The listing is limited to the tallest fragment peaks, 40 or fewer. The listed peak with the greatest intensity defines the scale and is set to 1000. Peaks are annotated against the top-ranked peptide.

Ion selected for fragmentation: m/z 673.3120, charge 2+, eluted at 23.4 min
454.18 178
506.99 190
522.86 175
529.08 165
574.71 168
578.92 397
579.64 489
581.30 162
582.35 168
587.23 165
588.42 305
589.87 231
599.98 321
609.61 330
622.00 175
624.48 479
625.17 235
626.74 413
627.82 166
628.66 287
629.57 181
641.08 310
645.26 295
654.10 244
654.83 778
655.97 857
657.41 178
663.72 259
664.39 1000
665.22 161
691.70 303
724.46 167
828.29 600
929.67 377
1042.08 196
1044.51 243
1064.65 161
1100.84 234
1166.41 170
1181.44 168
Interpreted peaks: 454.18 [y4] | 828.29 [y8] | 929.67 [y9 +T] | 1044.51 [y10 +D] | 522.86 [y10^2+] | 579.64 [y11^2+ +L] | 724.46 [y7-NH3] | 587.23 [b6-H2O] | 664.39 [parent-H2O^2+]
Potential peptides: {"GMLDTSASEHAAR": 0.99}
Calculated monoisotopic mass: 1344.6092 Da; Error: +0.2 ppm; Intensity explained: 28%; Protein's organism: Desulfovibrio falkowii; Order not shown by the fragments: G1-M2, S6-E9, H10-R13

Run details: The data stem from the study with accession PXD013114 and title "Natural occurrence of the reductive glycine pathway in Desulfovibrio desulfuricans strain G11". The sample is from Desulfovibrio falkowii. Recorded for this sample: strain: G11 (DSM 7057); material: cells; medium: heterotrophic (acetate/H2/CO2/sulphate); time: late exponential phase. Digestion enzyme: trypsin. For these measurements the instrument was LTQ Orbitrap and fragmentation was done by CID. Expect fragment mass errors of up to 0.5 m/z.